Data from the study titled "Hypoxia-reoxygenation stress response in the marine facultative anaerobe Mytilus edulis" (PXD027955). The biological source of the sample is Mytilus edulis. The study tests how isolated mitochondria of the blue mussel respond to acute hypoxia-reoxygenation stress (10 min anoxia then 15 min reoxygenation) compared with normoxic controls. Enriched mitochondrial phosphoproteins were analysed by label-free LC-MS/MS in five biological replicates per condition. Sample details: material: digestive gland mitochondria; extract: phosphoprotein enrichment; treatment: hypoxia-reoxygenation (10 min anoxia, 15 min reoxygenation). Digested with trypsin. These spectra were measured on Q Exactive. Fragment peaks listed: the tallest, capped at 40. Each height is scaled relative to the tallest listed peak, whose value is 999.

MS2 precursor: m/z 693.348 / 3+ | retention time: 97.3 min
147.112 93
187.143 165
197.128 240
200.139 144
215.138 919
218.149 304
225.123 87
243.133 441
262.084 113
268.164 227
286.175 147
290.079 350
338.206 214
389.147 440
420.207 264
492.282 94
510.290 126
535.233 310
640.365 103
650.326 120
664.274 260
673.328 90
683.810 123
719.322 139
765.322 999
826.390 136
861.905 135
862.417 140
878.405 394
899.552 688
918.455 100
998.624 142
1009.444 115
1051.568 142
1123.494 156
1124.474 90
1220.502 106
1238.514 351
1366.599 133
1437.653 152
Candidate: ELLATIAKDNMITEDSDAK (very strong)
Modifications: none | Molecular formula: C87H148N22O34S | Monoisotopic mass: 2077.0249 Da | Intensity explained: 71% | Bond coverage: 15 of 18 | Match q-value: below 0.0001 | Observed mass: 2077.022 Da
Fragment annotation: 147.112: y1, 218.149: y2, 420.207: y4, 535.233: y5, 664.274: y6, 765.322: y7, 878.405: y8, 1009.444: y9, 1123.494: y10, 1238.514: y11, 1366.599: y12, 683.810: y12(2+), 1437.653: y13, 719.322: y13(2+), 826.390: y15(2+), 861.905: y16(2+), 918.455: y17(2+), 243.133: b2, 200.139: y2-H2O, 1220.502: y11-H2O, 225.123: b2-H2O, 338.206: b3-H2O, 510.290: b5-H2O, 1051.568: b10-H2O, 215.138: a2, 268.164: int LAT-H2O, 286.175: int LAT